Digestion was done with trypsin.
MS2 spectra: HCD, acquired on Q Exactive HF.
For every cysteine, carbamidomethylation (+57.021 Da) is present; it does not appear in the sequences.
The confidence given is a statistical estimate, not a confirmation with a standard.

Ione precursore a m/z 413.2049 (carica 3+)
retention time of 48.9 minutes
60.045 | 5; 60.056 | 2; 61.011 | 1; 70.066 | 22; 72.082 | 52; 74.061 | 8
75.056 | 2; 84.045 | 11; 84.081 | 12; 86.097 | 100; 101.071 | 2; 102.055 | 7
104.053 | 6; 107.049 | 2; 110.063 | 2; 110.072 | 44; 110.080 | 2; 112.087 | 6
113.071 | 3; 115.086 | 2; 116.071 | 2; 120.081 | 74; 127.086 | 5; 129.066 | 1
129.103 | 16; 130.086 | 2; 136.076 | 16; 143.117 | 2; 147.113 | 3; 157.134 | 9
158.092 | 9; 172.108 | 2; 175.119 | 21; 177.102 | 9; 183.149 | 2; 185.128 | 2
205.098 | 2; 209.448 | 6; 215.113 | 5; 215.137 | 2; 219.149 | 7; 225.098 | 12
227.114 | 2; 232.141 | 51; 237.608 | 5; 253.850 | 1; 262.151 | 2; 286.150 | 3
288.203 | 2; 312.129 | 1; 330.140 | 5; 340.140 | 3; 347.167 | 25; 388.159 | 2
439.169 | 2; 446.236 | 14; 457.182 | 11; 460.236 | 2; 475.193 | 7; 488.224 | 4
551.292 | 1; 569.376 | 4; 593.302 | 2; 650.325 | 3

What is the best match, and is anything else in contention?
HSYSLGFVDGR [near certain, 99%]

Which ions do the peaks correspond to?
60.045 (imm S); 72.082 (imm V); 86.097 (imm L/I); 110.072 (imm H); 112.087 (imm R-NH3); 120.081 (imm F); 136.076 (imm Y); 158.092 (y(1)-NH3); 175.119 (y(1)); 177.102 (int(GF-CO)); 205.098 (int(GF)); 215.113 (y(2)-NH3); 225.098 (b(2)); 232.141 (y(2)); 330.140 (y(3)-NH3); 347.167 (y(3)); 388.159 (b(3)); 446.236 (y(4)); 457.182 (b(4)-H2O); 475.193 (b(4)); 593.302 (y(5)); 650.325 (y(6))

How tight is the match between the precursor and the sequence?
m/z calculated: 413.2035. Resulting error: +3.3 ppm.

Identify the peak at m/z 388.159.
Assignment for m/z 388.159: b(3), i.e. the first 3 residues (HSY), charge 1+.

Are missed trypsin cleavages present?
No.

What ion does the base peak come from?
m/z 86.097 is identified as imm L/I, representing the immonium ion of leucine or isoleucine.